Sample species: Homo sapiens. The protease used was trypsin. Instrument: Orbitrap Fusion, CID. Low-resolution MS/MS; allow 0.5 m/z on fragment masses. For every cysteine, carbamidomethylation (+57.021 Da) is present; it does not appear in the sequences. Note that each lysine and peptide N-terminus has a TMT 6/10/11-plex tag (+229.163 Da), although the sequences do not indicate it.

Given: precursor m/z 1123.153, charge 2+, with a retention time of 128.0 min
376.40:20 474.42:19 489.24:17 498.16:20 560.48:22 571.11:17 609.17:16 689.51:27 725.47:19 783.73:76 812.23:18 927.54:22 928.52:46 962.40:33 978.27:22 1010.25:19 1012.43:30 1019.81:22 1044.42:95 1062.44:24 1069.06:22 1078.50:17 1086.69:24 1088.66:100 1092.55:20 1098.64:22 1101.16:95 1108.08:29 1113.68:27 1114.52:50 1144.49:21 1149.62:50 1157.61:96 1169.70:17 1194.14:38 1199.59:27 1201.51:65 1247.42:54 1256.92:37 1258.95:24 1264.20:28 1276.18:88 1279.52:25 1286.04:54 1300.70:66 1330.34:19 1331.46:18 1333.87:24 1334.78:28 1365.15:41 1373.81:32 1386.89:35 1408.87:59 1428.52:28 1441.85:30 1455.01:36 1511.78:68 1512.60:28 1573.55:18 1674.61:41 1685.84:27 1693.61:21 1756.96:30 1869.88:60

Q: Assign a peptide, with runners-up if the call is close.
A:
  LGGNYGPTVLVQQEALK, probability 0.99

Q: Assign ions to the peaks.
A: 1088.66 b9, 1157.61 y8, 1044.42 y7, 1511.78 y12, 1300.70 b11, 1201.51 b10, 1869.88 b16, 1674.61 y13, 1256.92 y9, 1455.01 y11, 1756.96 b15, 1512.60 y12 M+1, 1428.52 b12, 689.51 y4, 1685.84 b14, 560.48 y3, 927.54 y6-H2O, 376.40 y1, 489.24 y2, 571.11 b4

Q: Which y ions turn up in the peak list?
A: y1, y2, y3, y4, y7, y8, y9, y11, y12 and y13.

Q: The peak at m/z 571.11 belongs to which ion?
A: m/z 571.11 is assigned as b4, that is, the first 4 residues (LGGN), charge 1+.

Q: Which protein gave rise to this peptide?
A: Branched-chain-amino-acid aminotransferase, mitochondrial (BCAT2, O15382), residues 230 to 246.

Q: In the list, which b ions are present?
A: b4, b9, b10, b11, b12, b14, b15 and b16.